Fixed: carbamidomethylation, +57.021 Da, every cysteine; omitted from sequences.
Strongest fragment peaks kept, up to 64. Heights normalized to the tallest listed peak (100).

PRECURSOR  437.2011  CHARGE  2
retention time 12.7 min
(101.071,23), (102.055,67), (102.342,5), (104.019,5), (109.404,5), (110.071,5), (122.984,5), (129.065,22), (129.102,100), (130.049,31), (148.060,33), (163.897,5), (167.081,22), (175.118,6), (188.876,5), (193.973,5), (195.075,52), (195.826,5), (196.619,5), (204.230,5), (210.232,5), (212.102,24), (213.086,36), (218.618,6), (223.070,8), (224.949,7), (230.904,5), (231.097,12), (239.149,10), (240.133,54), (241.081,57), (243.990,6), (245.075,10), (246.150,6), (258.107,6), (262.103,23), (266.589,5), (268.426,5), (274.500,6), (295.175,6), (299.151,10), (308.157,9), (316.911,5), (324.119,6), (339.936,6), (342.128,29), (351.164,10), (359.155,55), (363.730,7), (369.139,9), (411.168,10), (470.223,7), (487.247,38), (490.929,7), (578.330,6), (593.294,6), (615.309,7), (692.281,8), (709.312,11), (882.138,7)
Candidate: EEQKPNE
Estimated confidence: 0.99
Modified residues: none; Molecular formula: C35H56N10O16; Precursor error: +0.1 ppm; Intensity explained: 48%; Residues the ladder does not order: none
Marked peaks: a1 at 102.055, b2-H2O at 241.081, y3 at 359.155, y4 at 487.247, y1 at 148.060, y1-H2O at 130.049, y3-NH3 at 342.128, int PN at 212.102, imm. Q at 101.071, y2 at 262.103, a2 at 231.097, b6-NH3 at 709.312, y5-H2O 2+ at 299.151, y2-NH3 at 245.075, y5 2+ at 308.157, b3-H2O at 369.139, y5 at 615.309, y4-NH3 at 470.223, int EQ at 258.107

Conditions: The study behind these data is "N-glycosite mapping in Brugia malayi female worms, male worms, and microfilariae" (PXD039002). Sample source (organism): Brugia malayi. Sample conditions: material: whole worms; time: adult female; treatment: PNGase F deglycosylation in 18O water; extract: total tryptic peptides (no enrichment). Enzymatic digestion was performed using trypsin. Data were collected with HCD fragmentation on Q Exactive.